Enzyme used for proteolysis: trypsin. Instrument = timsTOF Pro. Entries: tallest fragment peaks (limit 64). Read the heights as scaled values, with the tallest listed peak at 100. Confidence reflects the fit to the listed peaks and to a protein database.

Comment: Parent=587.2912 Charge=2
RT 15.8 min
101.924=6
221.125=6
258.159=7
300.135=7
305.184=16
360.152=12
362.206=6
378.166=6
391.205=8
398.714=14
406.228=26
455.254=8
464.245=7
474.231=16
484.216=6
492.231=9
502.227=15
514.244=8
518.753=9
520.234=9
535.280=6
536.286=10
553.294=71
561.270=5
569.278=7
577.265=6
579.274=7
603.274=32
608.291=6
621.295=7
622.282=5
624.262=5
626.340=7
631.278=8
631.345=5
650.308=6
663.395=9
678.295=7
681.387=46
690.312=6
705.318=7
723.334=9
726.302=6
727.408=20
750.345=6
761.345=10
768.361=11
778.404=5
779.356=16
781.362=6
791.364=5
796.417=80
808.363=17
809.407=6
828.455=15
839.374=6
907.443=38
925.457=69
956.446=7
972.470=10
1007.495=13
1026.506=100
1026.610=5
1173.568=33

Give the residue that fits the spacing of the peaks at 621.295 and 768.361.
The two peaks differ by 147.066; this matches phenylalanine (F), residue mass 147.068.

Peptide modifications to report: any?
No, nothing to report.

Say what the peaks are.
y3 at 305.184; y4 at 406.228; y5 at 553.294; y6 at 681.387; y7 at 796.417; y7++ at 398.714; y8 at 925.457; y9 at 1026.506; b3 at 378.166; b5 at 621.295; b6 at 768.361; b8 at 956.446; b9++ at 514.244; y5-H2O at 535.280; y6-H2O at 663.395; y7-H2O at 778.404; y8-H2O at 907.443; b3-H2O at 360.152; b5-H2O at 603.274; b6-H2O at 750.345; a2 at 221.125

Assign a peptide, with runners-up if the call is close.
FTEDKFTSAK - near certain

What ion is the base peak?
The ion observed at m/z 1026.506 is y9. It represents the last 9 residues (TEDKFTSAK), charge 1+.